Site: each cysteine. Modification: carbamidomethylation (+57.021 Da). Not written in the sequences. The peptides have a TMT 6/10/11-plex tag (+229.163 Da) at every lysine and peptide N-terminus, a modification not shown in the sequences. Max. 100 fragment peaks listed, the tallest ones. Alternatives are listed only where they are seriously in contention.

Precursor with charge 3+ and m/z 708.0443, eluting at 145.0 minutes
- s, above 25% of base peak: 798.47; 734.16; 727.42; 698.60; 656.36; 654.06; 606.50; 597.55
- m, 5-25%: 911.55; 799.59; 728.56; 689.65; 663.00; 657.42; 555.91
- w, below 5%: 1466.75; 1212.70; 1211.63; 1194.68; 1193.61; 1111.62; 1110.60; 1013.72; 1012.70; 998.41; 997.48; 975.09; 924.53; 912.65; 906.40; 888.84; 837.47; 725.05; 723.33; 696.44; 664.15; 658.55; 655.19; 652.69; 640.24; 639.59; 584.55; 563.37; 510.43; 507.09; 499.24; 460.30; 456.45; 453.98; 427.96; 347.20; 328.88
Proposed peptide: WFCGGCLTLAAPVIATR [almost certain]
Molecular formula: C93[13C]4H153N24[15N]O24S2
Calculated monoisotopic mass: 2121.1066 Da
Precursor mass error: +2.1 ppm
Matched intensity: 90%
Cleavages seen: 7 of 16
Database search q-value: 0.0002
Organism: Paratrimastix pyriformis
Neutral mass: 2121.111 Da
Peak annotations: 328.88 [y6^2], 499.24 [b6^2], 555.91 [b7^2], 597.55 [b8-18^2], 606.50 [b8^2], 654.06 [b9-18^2], 656.36 [y6], 657.42 [y6 iso1], 663.00 [b9^2 or y13-18^2], 698.60 [b10^2], 723.33 [b3], 725.05 [b11-18^2], 727.42 [y7], 728.56 [y7 iso1], 734.16 [b11^2], 798.47 [y8], 799.59 [y8 iso1], 911.55 [y9], 997.48 [b6], 998.41 [b6 iso1], 1012.70 [y10], 1013.72 [y10 iso1], 1110.60 [b7], 1111.62 [b7 iso1], 1193.61 [b8-18], 1194.68 [b8-18 iso1]

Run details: Sample: Paratrimastix pyriformis. Recorded for this sample: material: cells; tmt channels: differential centrifugation subcellular fractions (LOPIT). Protease for the digest: trypsin. The measurements used Orbitrap Fusion as the mass spectrometer and CID for fragmentation. Expect fragment mass errors of up to 0.5 m/z.